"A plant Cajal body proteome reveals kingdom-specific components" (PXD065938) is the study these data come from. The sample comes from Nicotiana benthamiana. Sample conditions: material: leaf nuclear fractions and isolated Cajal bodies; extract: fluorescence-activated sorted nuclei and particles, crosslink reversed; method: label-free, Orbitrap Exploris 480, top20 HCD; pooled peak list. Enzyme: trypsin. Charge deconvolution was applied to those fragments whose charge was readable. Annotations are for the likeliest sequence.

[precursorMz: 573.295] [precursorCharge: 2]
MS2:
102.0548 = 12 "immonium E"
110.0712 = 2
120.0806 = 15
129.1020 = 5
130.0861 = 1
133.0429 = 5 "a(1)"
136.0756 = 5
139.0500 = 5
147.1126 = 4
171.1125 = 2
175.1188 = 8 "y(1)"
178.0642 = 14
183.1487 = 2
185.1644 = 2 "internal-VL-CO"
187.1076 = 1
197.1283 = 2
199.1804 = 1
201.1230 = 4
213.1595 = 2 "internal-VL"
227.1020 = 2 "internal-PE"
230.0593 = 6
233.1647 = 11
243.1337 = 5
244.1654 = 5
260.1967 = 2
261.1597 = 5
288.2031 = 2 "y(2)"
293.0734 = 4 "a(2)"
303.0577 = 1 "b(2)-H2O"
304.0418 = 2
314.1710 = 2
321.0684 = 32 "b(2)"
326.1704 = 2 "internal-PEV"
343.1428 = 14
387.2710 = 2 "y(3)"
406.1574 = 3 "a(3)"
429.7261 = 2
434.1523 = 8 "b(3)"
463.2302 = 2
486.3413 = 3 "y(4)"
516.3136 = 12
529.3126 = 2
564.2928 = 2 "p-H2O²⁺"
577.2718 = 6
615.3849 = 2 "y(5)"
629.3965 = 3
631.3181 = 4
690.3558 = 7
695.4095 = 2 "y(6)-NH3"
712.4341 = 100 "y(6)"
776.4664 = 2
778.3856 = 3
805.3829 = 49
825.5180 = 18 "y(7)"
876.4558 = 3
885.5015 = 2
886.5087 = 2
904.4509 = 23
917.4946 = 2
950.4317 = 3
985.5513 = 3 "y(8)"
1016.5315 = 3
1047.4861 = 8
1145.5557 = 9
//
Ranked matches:
  C(cam)C(cam)IPEVVLR	0.99
Mods: carbamidomethylation on C1 and carbamidomethylation on C2; Molecular formula: C48H84N14O14S2; Calculated monoisotopic mass: 1144.5733 Da; Matched intensity: 45%; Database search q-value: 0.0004; Neutral mass: 1144.575 Da